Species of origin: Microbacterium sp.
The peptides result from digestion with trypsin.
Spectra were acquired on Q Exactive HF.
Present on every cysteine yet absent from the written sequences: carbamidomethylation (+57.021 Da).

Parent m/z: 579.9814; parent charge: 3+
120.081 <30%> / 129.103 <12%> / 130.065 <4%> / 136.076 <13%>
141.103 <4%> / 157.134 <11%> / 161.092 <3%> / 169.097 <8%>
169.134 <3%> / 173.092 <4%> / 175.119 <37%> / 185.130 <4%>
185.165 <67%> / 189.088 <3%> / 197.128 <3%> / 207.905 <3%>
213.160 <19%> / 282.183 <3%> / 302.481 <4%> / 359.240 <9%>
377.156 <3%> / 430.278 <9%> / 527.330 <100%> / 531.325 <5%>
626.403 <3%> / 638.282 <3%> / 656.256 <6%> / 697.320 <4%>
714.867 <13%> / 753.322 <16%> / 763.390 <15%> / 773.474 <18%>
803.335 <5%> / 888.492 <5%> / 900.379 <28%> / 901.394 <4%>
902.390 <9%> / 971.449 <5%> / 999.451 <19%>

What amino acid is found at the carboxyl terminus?
Arginine [R].

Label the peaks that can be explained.
F immonium 120.081, PA-CO internal 141.103, AI-CO internal 157.134, PA internal 169.097, VP-CO internal 169.134, y1 175.119, AI internal 185.130, a2 185.165, VP internal 197.128, b2 213.160, PAI internal 282.183, y3 359.240, y4 430.278, y5 527.330, y6 626.403, y13²⁺ 714.867, y14²⁺ 763.390, y7 773.474, y8 888.492

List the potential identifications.
1. LVPPGRDDDFVPAIAR (confidence 99%)

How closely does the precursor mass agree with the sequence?
The theoretical m/z is 579.9809, which gives an error of +0.8 ppm.

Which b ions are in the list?
b2.

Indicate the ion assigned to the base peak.
The signal at m/z 527.330 corresponds to y5, namely the last 5 residues (PAIAR), charge 1+.

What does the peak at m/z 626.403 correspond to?
m/z 626.403, ion y6, the last 6 residues (VPAIAR), charge 1+.